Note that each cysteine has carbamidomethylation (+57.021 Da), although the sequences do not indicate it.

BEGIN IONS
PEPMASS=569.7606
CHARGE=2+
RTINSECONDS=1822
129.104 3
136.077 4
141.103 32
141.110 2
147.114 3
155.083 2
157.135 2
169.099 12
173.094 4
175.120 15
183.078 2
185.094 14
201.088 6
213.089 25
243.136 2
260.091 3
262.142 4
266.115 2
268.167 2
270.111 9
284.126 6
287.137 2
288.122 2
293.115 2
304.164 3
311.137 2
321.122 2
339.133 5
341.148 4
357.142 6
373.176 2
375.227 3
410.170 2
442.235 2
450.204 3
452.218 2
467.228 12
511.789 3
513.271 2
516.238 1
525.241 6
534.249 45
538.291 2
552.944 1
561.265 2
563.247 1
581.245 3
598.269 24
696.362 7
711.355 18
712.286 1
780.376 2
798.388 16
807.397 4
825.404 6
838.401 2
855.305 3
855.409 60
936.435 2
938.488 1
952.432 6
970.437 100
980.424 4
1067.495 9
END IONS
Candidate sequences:
  APDGSLMYER, high, 90%
Modifications: none; Theoretical neutral mass: 1137.5125 Da; Error: -5.1 ppm; Bond coverage: 9 of 9; Source protein: Metastasis-associated protein MTA3 (LOC113504993, A0A7E5WRR6); Residues: 657-666; Protein's organism: Trichoplusia ni; Neutral mass: 1137.507 Da
Fragment annotation:
y(1): 175.12
y(2): 304.16
y(3): 467.23
y(4): 598.27
y(5): 711.36
y(6): 798.39
y(7): 855.41
y(8): 970.44
y(9): 1067.50
y(9)^2+: 534.25
b(2): 169.10
b(3): 284.13
b(4): 341.15
y(2)-NH3: 287.14
y(3)-NH3: 450.20
y(4)-NH3: 581.25
y(6)-H2O: 780.38
y(8)-H2O: 952.43
y(9)-H2O^2+: 525.24
b(3)-H2O: 266.12
b(5)-H2O: 410.17
a(2): 141.10
PD-CO internal: 185.09
PD internal: 213.09
DGS internal: 260.09
PDG internal: 270.11
YE internal: 293.12
PDGS internal: 357.14
DGSL internal: 373.18
imm Y: 136.08

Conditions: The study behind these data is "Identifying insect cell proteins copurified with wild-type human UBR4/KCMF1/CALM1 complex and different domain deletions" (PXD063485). The sample was taken from Trichoplusia ni. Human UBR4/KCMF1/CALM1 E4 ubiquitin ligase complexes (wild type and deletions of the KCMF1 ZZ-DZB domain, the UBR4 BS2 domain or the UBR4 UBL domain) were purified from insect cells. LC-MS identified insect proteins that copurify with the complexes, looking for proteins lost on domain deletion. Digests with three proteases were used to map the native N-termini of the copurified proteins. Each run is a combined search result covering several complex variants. Conditions of this sample: strain: High Five cells; material: purified recombinant human UBR4/KCMF1/CALM1 complex with copurified insect proteins; extract: HisTrap affinity and size-exclusion purification. Enzyme: trypsin. Instrument used: Orbitrap Exploris 480. Fragmentation used: HCD.